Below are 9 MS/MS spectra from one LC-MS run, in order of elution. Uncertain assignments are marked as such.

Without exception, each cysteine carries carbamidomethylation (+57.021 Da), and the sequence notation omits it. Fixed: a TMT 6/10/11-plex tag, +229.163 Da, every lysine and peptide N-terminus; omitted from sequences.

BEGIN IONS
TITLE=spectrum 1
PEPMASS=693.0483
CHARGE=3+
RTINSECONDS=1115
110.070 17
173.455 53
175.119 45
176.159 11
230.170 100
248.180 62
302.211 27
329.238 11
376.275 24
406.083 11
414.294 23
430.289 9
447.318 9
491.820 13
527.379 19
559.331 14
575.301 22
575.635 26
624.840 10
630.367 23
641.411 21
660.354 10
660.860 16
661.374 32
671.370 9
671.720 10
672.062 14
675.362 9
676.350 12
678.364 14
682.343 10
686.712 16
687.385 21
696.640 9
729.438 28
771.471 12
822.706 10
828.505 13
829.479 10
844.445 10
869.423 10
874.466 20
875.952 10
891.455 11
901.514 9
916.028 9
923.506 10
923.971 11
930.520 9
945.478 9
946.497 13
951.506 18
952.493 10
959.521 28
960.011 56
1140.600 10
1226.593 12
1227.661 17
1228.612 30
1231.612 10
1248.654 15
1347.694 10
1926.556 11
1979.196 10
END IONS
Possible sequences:
- VTEAVVGSGEEADKAR as its M+1 isotope [99%]
Explained peaks:
175.119 y1
302.211 y3^2
1248.654 y10
1347.694 y11
874.466 y15^2
329.238 b1
430.289 b2
559.331 b3
630.367 b4
729.438 b5
828.505 b6
951.506 b15^2
771.471 y5-H2O
1231.612 y10-NH3
1140.600 b10-H2O
686.712 precursor-H2O^3
230.170 cleaved tag

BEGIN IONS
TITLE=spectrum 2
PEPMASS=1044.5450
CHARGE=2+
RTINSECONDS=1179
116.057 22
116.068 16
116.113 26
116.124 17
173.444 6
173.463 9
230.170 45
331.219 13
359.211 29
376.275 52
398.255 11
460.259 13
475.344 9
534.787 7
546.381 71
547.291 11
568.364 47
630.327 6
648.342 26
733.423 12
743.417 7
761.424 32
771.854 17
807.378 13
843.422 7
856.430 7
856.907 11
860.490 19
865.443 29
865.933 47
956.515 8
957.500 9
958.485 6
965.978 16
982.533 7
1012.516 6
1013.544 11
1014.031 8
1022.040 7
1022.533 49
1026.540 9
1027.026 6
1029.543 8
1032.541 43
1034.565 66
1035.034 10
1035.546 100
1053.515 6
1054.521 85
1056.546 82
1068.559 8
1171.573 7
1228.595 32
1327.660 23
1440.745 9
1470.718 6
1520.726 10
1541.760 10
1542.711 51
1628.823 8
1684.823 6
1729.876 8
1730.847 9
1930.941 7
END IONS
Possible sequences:
- ETSTIVGDGSTQDAVK plus a sodium ion in place of a proton (+21.982 Da), site not determined [90%]
Explained peaks:
376.275 y1
475.344 y2
546.381 y3
1034.565 y8
1171.573 y9
1228.595 y10
1327.660 y11
1440.745 y12
1628.823 y14
1729.876 y15
865.443 y15^2
359.211 b1
460.259 b2
547.291 b3
648.342 b4
761.424 b5
860.490 b6
1054.521 b8
1542.711 b13
856.430 y15-H2O^2
630.327 b4-H2O
743.417 b5-H2O
331.219 a1
733.423 a5
1035.546 precursor-H2O^2
230.170 cleaved tag

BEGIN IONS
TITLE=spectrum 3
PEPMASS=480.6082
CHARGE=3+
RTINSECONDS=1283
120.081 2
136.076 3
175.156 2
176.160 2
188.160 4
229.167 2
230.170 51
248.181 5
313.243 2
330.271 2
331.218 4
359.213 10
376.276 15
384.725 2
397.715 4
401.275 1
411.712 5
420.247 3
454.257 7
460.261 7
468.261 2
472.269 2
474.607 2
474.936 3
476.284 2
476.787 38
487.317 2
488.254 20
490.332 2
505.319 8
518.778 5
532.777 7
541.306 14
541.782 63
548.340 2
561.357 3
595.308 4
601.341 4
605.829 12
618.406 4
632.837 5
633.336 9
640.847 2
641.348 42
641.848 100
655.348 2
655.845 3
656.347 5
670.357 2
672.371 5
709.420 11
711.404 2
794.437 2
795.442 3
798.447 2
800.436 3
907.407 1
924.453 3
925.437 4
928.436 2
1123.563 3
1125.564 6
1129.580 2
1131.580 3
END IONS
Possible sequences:
- EEIAQIEK plus a sodium ion in place of a proton (+21.982 Da), site not determined [90%]
Explained peaks:
376.276 y1
384.725 y4^2
420.247 y5^2
476.787 y6^2
541.306 y7^2
359.213 b1
488.254 b2
601.341 b3
672.371 b4
800.436 b5
331.218 a1
460.261 a2
474.607 precursor-H2O^3
474.936 precursor-NH3^3
230.170 cleaved tag

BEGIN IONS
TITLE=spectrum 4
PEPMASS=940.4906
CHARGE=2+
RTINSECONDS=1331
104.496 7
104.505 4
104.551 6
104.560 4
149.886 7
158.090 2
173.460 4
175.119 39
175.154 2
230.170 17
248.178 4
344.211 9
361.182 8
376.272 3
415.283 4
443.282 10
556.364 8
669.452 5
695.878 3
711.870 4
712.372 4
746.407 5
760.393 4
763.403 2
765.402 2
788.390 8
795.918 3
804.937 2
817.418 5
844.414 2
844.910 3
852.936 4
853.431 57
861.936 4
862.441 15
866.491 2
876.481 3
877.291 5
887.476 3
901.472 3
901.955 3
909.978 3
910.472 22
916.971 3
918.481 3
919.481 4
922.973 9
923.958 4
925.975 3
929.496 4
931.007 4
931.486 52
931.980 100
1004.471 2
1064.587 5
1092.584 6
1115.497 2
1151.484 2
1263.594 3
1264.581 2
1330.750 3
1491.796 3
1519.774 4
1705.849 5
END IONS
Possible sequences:
- NVIIANSEGIQEADR with a sodium ion in place of a proton (+21.982 Da); the site is not settled [90%]
Explained peaks:
175.119 y1
361.182 y3
788.390 y7
344.211 b1
443.282 b2
556.364 b3
669.452 b4
1092.584 b8
1519.774 b12
1705.849 b14
158.090 y1-NH3
415.283 a2
1064.587 a8
1491.796 a12
931.486 precursor-H2O^2
931.980 precursor-NH3^2
230.170 cleaved tag

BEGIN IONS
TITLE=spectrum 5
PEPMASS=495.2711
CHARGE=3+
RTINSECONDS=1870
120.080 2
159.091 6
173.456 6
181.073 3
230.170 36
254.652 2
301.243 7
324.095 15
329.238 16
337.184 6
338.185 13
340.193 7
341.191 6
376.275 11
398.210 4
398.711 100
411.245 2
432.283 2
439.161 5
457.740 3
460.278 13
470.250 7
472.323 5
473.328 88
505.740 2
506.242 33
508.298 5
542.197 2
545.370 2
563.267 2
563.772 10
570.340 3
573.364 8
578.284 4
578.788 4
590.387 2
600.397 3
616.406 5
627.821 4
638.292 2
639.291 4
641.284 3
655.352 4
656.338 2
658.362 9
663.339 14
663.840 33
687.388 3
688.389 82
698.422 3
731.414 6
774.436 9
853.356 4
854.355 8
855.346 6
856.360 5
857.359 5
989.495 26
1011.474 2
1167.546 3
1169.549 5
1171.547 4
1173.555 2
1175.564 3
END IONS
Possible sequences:
- VMLDWDPK with a sodium ion in place of a proton (+21.982 Da) (unlocalised) [90%]
Explained peaks:
376.275 y1
473.328 y2
398.711 y4^2
578.284 y7^2
329.238 b1
460.278 b2
573.364 b3
688.389 b4
1011.474 b6
301.243 a1
432.283 a2
545.370 a3
324.095 int. WD[+21.9819]
159.091 imm. W
230.170 cleaved tag
578.788 y7^2 isotope

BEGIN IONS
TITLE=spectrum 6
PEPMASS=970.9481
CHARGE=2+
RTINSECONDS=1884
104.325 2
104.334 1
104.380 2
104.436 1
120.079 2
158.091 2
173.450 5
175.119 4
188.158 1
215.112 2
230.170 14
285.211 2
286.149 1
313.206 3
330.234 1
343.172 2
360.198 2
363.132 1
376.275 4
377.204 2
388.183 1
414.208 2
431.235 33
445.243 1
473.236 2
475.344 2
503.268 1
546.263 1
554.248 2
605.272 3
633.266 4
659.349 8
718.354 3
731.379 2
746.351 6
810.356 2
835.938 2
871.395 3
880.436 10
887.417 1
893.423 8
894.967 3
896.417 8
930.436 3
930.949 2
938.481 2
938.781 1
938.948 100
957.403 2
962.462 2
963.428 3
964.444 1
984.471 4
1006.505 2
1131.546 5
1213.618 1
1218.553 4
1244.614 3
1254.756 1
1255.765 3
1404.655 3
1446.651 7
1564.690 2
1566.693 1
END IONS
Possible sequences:
- M[+15.9949]CCLFIN[-17.0265]DLDAGAGR [70%]
Explained peaks:
175.119 y1
360.198 y4
431.235 y5
546.263 y6
659.349 y7
871.395 y9
984.471 y10
1131.546 y11
1244.614 y12
1404.655 y13
1564.690 y14
377.204 b1
810.356 b4
957.403 b5
158.091 y1-NH3
215.112 y2-NH3
286.149 y3-NH3
343.172 y4-NH3
414.208 y5-NH3
473.236 b2-CH4SO
633.266 b3-CH4SO
746.351 b4-CH4SO
893.423 b5-CH4SO
1006.505 b6-CH4SO
1218.553 b8-CH4SO
1446.651 b10-CH4SO
938.948 precursor-CH4SO^2
120.079 imm. F
230.170 cleaved tag

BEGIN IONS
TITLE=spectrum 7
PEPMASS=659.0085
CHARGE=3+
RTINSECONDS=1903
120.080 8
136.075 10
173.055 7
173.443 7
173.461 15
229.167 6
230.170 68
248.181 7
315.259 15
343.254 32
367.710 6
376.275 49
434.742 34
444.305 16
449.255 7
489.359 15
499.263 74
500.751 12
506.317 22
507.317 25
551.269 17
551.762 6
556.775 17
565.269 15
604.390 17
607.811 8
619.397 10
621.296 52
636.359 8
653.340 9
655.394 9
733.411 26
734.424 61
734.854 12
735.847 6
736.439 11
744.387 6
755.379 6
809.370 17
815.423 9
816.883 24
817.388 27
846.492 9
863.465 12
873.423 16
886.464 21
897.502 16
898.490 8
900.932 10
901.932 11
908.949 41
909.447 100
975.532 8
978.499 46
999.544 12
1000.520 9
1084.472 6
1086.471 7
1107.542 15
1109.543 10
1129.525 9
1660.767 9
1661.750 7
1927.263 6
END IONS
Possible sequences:
- LYLDEDELPEMK, carrying a sodium ion in place of a proton (+21.982 Da) at an undetermined site [90%]
Explained peaks:
376.275 y1
507.317 y2
636.359 y3
733.411 y4
846.492 y5
499.263 y6^2
556.775 y7^2
621.296 y8^2
816.883 y11^2
343.254 b1
506.317 b2
619.397 b3
734.424 b4
863.465 b5
978.499 b6
1129.525 b7
315.259 a1
653.340 precursor-NH3^3
136.075 imm. Y
230.170 cleaved tag
817.388 y11^2 isotope

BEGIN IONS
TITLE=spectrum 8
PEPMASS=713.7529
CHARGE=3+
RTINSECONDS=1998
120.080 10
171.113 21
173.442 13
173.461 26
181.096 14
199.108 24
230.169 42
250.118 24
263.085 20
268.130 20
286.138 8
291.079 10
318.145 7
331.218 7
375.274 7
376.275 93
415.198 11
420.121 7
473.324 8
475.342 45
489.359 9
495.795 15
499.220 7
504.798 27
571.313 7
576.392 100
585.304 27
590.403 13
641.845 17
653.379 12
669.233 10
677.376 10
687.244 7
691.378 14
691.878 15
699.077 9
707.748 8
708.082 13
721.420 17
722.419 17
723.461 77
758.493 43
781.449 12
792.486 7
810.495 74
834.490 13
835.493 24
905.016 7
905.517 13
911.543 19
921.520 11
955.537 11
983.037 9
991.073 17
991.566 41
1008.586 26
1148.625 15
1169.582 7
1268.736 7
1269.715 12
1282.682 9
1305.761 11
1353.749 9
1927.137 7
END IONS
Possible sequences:
- TYLNLPSEIVPATLK with a sodium ion in place of a proton (+21.982 Da); the site is not settled [90%]
Explained peaks:
376.275 y1
489.359 y2
590.403 y3
758.493 y5
1305.761 y10
653.379 y10^2
905.016 y14^2
331.218 b1
721.420 b4
834.490 b5
1169.582 b8
1282.682 b9
707.748 precursor-H2O^3
708.082 precursor-NH3^3
230.169 cleaved tag
905.517 y14^2 isotope

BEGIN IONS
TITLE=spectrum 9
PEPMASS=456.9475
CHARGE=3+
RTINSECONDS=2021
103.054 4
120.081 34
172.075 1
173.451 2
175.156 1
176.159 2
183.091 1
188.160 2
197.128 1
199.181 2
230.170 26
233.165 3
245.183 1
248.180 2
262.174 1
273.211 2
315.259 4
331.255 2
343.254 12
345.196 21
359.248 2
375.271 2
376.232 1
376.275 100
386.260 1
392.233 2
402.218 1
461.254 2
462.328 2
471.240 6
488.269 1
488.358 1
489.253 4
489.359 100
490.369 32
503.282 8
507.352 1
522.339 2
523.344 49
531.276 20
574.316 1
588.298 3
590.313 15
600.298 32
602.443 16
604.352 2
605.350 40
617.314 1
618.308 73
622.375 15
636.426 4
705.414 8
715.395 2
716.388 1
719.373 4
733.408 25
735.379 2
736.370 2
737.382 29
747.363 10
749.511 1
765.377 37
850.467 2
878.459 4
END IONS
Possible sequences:
- DWSFILK as its M+2 isotope [90%]
Explained peaks:
376.275 y1
489.359 y2
245.183 y2^2
602.443 y3
749.511 y4
345.196 b1
531.276 b2
618.308 b3
765.377 b4
878.459 b5
359.248 y1-NH3
600.298 b3-H2O
747.363 b4-H2O
503.282 a2
590.313 a3
737.382 a4
850.467 a5
120.081 imm. F
230.170 cleaved tag

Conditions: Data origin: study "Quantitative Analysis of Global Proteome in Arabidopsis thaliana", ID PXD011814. Species: Arabidopsis thaliana. Experimental condition: material: seedling. Proteolytic enzyme: trypsin. Data were collected with HCD fragmentation on Q Exactive.